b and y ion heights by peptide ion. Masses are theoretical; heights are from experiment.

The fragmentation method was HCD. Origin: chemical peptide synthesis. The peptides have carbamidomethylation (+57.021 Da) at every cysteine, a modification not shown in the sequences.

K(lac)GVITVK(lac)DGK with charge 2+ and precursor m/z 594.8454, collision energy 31
mz:147.113 ab:25 ion:y(1)
mz:204.134 ab:21 ion:y(2)
mz:258.145 ab:68 ion:b(2)
mz:319.161 ab:25 ion:y(3)
mz:357.213 ab:100 ion:b(3)
mz:416.742 ab:1 ion:y(7)^2
mz:470.297 ab:11 ion:b(4)
mz:519.277 ab:27 ion:y(4)
mz:571.345 ab:1 ion:b(5)
mz:618.346 ab:15 ion:y(5)
mz:670.413 ab:2 ion:b(6)
mz:719.393 ab:38 ion:y(6)
mz:832.477 ab:32 ion:y(7)
mz:870.529 ab:1 ion:b(7)
mz:931.546 ab:16 ion:y(8)
mz:985.556 ab:1 ion:b(8)
mz:988.567 ab:6 ion:y(9)
mz:1042.578 ab:1 ion:b(9)

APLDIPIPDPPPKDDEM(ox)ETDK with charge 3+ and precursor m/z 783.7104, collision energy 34
mz:147.113 ab:12 ion:y(1)
mz:169.097 ab:18 ion:b(2)
mz:262.140 ab:4 ion:y(2)
mz:282.181 ab:5 ion:b(3)
mz:363.187 ab:2 ion:y(3)
mz:397.208 ab:47 ion:b(4)
mz:510.292 ab:20 ion:b(5)
mz:612.258 ab:14 ion:y(10)^2
mz:660.785 ab:42 ion:y(11)^2
mz:709.311 ab:100 ion:y(12)^2
mz:720.429 ab:5 ion:b(7)
mz:768.308 ab:4 ion:y(6)
mz:815.351 ab:9 ion:y(14)^2
mz:883.335 ab:4 ion:y(7)
mz:920.419 ab:6 ion:y(16)^2
mz:932.509 ab:7 ion:b(9)
mz:976.961 ab:4 ion:y(17)^2
mz:998.362 ab:4 ion:y(8)
mz:1223.510 ab:17 ion:y(10)
mz:1320.562 ab:6 ion:y(11)
mz:1417.615 ab:16 ion:y(12)
mz:1629.695 ab:3 ion:y(14)

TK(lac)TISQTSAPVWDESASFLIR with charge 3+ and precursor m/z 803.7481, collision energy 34
mz:175.119 ab:31 ion:y(1)
mz:288.203 ab:11 ion:y(2)
mz:302.171 ab:27 ion:b(2)
mz:366.200 ab:3 ion:b(6)^2
mz:401.287 ab:9 ion:y(3)
mz:403.219 ab:25 ion:b(3)
mz:416.724 ab:6 ion:b(7)^2
mz:516.303 ab:10 ion:b(4)
mz:548.355 ab:15 ion:y(4)
mz:603.335 ab:9 ion:b(5)
mz:635.388 ab:25 ion:y(5)
mz:706.425 ab:25 ion:y(6)
mz:710.367 ab:8 ion:y(12)^2
mz:731.393 ab:7 ion:b(6)
mz:793.457 ab:50 ion:y(7)
mz:832.441 ab:5 ion:b(7)
mz:922.499 ab:56 ion:y(8)
mz:990.510 ab:7 ion:b(9)
mz:1037.526 ab:83 ion:y(9)
mz:1223.605 ab:100 ion:y(10)
mz:1322.674 ab:17 ion:y(11)
mz:1419.727 ab:55 ion:y(12)
mz:1490.764 ab:4 ion:y(13)

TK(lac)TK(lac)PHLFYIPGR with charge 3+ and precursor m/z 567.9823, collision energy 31
mz:165.100 ab:3 ion:y(3)^2
mz:175.119 ab:17 ion:y(1)
mz:221.642 ab:1 ion:y(4)^2
mz:232.140 ab:3 ion:y(2)
mz:302.171 ab:87 ion:b(2)
mz:303.174 ab:14 ion:y(5)^2
mz:329.193 ab:61 ion:y(3)
mz:376.708 ab:1 ion:y(6)^2
mz:403.219 ab:11 ion:b(3)
mz:419.227 ab:20 ion:b(6)^2
mz:433.250 ab:1 ion:y(7)^2
mz:442.277 ab:22 ion:y(4)
mz:475.769 ab:5 ion:b(7)^2
mz:501.780 ab:25 ion:y(8)^2
mz:549.303 ab:3 ion:b(8)^2
mz:550.306 ab:100 ion:y(9)^2
mz:603.335 ab:3 ion:b(4)
mz:605.341 ab:48 ion:y(5)
mz:630.835 ab:1 ion:b(9)^2
mz:650.364 ab:20 ion:y(10)^2
mz:687.377 ab:1 ion:b(10)^2
mz:700.388 ab:1 ion:b(5)
mz:700.888 ab:58 ion:y(11)^2
mz:752.409 ab:87 ion:y(6)
mz:800.946 ab:17 ion:y(12)^2
mz:837.446 ab:4 ion:b(6)
mz:865.493 ab:47 ion:y(7)
mz:950.531 ab:1 ion:b(7)
mz:1002.552 ab:12 ion:y(8)
mz:1097.599 ab:1 ion:b(8)
mz:1099.605 ab:53 ion:y(9)
mz:1260.662 ab:1 ion:b(9)
mz:1299.721 ab:1 ion:y(10)
mz:1373.746 ab:1 ion:b(10)
mz:1400.769 ab:1 ion:y(11)

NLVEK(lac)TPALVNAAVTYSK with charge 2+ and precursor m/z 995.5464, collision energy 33
mz:147.113 ab:7 ion:y(1)
mz:228.134 ab:49 ion:b(2)
mz:234.145 ab:11 ion:y(2)
mz:327.203 ab:51 ion:b(3)
mz:397.208 ab:8 ion:y(3)
mz:456.245 ab:14 ion:b(4)
mz:498.256 ab:20 ion:y(4)
mz:597.324 ab:9 ion:y(5)
mz:617.346 ab:3 ion:y(12)^2
mz:656.361 ab:7 ion:b(5)
mz:668.361 ab:16 ion:y(6)
mz:739.398 ab:15 ion:y(7)
mz:757.409 ab:5 ion:b(6)
mz:853.441 ab:22 ion:y(8)
mz:854.462 ab:5 ion:b(7)
mz:925.499 ab:3 ion:b(8)
mz:952.510 ab:15 ion:y(9)
mz:1065.594 ab:10 ion:y(10)
mz:1136.631 ab:5 ion:y(11)
mz:1233.684 ab:100 ion:y(12)
mz:1334.731 ab:27 ion:y(13)
mz:1534.848 ab:8 ion:y(14)
mz:1663.890 ab:11 ion:y(15)

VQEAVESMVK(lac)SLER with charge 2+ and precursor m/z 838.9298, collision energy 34
mz:175.119 ab:25 ion:y(1)
mz:228.134 ab:52 ion:b(2)
mz:304.162 ab:7 ion:y(2)
mz:357.177 ab:28 ion:b(3)
mz:417.246 ab:4 ion:y(3)
mz:428.214 ab:24 ion:b(4)
mz:504.278 ab:21 ion:y(4)
mz:527.282 ab:3 ion:b(5)
mz:656.325 ab:1 ion:b(6)
mz:704.394 ab:23 ion:y(5)
mz:743.357 ab:1 ion:b(7)
mz:803.462 ab:26 ion:y(6)
mz:934.503 ab:21 ion:y(7)
mz:1021.535 ab:58 ion:y(8)
mz:1150.577 ab:100 ion:y(9)
mz:1249.646 ab:52 ion:y(10)
mz:1320.683 ab:45 ion:y(11)
mz:1449.725 ab:63 ion:y(12)

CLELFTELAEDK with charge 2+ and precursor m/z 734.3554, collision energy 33
mz:147.113 ab:22 ion:y(1)
mz:262.140 ab:33 ion:y(2)
mz:391.182 ab:18 ion:y(3)
mz:462.219 ab:39 ion:y(4)
mz:575.304 ab:30 ion:y(5)
mz:704.346 ab:24 ion:y(6)
mz:805.394 ab:100 ion:y(7)
mz:952.462 ab:93 ion:y(8)
mz:1065.546 ab:18 ion:y(9)

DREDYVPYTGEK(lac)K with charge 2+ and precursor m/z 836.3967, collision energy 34
mz:147.113 ab:33 ion:y(1)
mz:272.135 ab:8 ion:b(2)
mz:347.229 ab:82 ion:y(2)
mz:401.178 ab:12 ion:b(3)
mz:438.198 ab:5 ion:b(7)^2
mz:476.271 ab:6 ion:y(3)
mz:516.205 ab:59 ion:b(4)
mz:533.293 ab:28 ion:y(4)
mz:634.341 ab:31 ion:y(5)
mz:679.268 ab:48 ion:b(5)
mz:778.337 ab:100 ion:b(6)
mz:778.883 ab:10 ion:y(12)^2
mz:797.404 ab:7 ion:y(6)
mz:894.457 ab:89 ion:y(7)
mz:993.525 ab:4 ion:y(8)
mz:1038.453 ab:27 ion:b(8)
mz:1139.500 ab:14 ion:b(9)
mz:1156.589 ab:10 ion:y(9)
mz:1196.522 ab:13 ion:b(10)
mz:1325.564 ab:58 ion:b(11)
mz:1525.681 ab:14 ion:b(12)

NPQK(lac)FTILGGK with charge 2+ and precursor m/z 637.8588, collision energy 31
mz:147.113 ab:73 ion:y(1)
mz:204.134 ab:19 ion:y(2)
mz:212.103 ab:49 ion:b(2)
mz:244.166 ab:7 ion:y(5)^2
mz:261.156 ab:100 ion:y(3)
mz:340.162 ab:21 ion:b(3)
mz:344.177 ab:29 ion:b(5)^2
mz:374.240 ab:42 ion:y(4)
mz:468.282 ab:26 ion:y(8)^2
mz:487.324 ab:9 ion:y(5)
mz:507.785 ab:3 ion:b(8)^2
mz:532.311 ab:5 ion:y(9)^2
mz:580.837 ab:64 ion:y(10)^2
mz:588.372 ab:15 ion:y(6)
mz:735.440 ab:59 ion:y(7)
mz:788.394 ab:22 ion:b(6)
mz:901.478 ab:13 ion:b(7)
mz:935.556 ab:37 ion:y(8)
mz:1063.615 ab:13 ion:y(9)

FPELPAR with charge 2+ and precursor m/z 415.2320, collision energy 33
mz:175.119 ab:43 ion:y(1)
mz:245.128 ab:10 ion:b(2)
mz:246.156 ab:5 ion:y(2)
mz:341.698 ab:54 ion:y(6)^2
mz:343.209 ab:65 ion:y(3)
mz:374.171 ab:3 ion:b(3)
mz:456.293 ab:81 ion:y(4)
mz:585.336 ab:100 ion:y(5)
mz:682.388 ab:42 ion:y(6)

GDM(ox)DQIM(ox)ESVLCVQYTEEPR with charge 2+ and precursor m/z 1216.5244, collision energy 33
mz:175.119 ab:15 ion:y(1)
mz:272.172 ab:100 ion:y(2)
mz:320.091 ab:20 ion:b(3)
mz:401.214 ab:26 ion:y(3)
mz:435.118 ab:24 ion:b(4)
mz:563.177 ab:15 ion:b(5)
mz:631.305 ab:27 ion:y(5)
mz:794.368 ab:33 ion:y(6)
mz:922.427 ab:52 ion:y(7)
mz:1021.495 ab:22 ion:y(8)

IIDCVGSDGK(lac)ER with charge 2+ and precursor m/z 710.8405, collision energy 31
mz:175.119 ab:24 ion:y(1)
mz:227.175 ab:37 ion:b(2)
mz:342.202 ab:24 ion:b(3)
mz:502.233 ab:3 ion:b(4)
mz:504.278 ab:1 ion:y(3)
mz:561.299 ab:21 ion:y(4)
mz:623.785 ab:2 ion:b(11)^2
mz:658.323 ab:1 ion:b(6)
mz:676.326 ab:19 ion:y(5)
mz:745.355 ab:3 ion:b(7)
mz:763.358 ab:13 ion:y(6)
mz:820.380 ab:100 ion:y(7)
mz:919.448 ab:56 ion:y(8)

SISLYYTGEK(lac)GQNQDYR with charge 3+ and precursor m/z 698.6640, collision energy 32
mz:175.119 ab:34 ion:y(1)
mz:201.123 ab:100 ion:b(2)
mz:288.155 ab:29 ion:b(3)
mz:291.138 ab:1 ion:y(4)^2
mz:338.182 ab:69 ion:y(2)
mz:348.159 ab:6 ion:y(5)^2
mz:401.239 ab:6 ion:b(4)
mz:412.188 ab:1 ion:y(6)^2
mz:440.699 ab:1 ion:y(7)^2
mz:453.209 ab:23 ion:y(3)
mz:540.757 ab:10 ion:y(8)^2
mz:564.303 ab:5 ion:b(5)
mz:581.268 ab:17 ion:y(4)
mz:605.278 ab:2 ion:y(9)^2
mz:633.789 ab:3 ion:y(10)^2
mz:636.311 ab:1 ion:b(11)^2
mz:684.313 ab:10 ion:y(11)^2
mz:695.311 ab:38 ion:y(5)
mz:727.366 ab:2 ion:b(6)
mz:765.845 ab:4 ion:y(12)^2
mz:823.369 ab:15 ion:y(6)
mz:828.414 ab:4 ion:b(7)
mz:847.376 ab:2 ion:y(13)^2
mz:880.391 ab:83 ion:y(7)
mz:885.435 ab:1 ion:b(8)
mz:947.434 ab:1 ion:y(15)^2
mz:960.437 ab:1 ion:b(16)^2
mz:1014.478 ab:2 ion:b(9)
mz:1080.507 ab:28 ion:y(8)
mz:1209.549 ab:6 ion:y(9)
mz:1214.594 ab:1 ion:b(10)
mz:1266.571 ab:17 ion:y(10)
mz:1367.619 ab:12 ion:y(11)
mz:1530.682 ab:3 ion:y(12)
mz:1693.745 ab:1 ion:y(13)